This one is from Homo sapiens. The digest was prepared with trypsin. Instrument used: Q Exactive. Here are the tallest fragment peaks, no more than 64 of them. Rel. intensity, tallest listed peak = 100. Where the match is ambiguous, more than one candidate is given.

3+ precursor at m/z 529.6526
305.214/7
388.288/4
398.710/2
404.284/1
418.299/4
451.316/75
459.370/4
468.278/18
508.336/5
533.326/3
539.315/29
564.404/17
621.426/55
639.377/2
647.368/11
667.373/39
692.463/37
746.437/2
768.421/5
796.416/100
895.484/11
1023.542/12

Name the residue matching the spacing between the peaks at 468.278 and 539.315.
Taking the difference yields 71.037, in agreement with alanine (A), residue mass 71.037.

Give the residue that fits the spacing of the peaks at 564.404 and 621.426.
The two peaks differ by 57.022; this matches glycine (G), residue mass 57.021.

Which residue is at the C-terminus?
Residue: lysine (K).

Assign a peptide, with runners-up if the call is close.
(tmtpro)-YAQEVAGLK(tmtpro) (confident)

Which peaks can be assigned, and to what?
b(4) (796.416), y(1) (451.316), y(3) (621.426), b(3) (667.373), y(4) (692.463), b(2) (539.315), b(1) (468.278), y(2) (564.404), b(7) (1023.542), b(5) (895.484), tag ion (305.214), a(4) (768.421), a(3) (639.377)

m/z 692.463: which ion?
At m/z 692.463: y(4), corresponding to the last 4 residues (AGLK), charge 1+.

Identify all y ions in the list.
y1, y2, y3 and y4.

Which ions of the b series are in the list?
b1, b2, b3, b4, b5 and b7.

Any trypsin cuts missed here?
Missed sites: 0.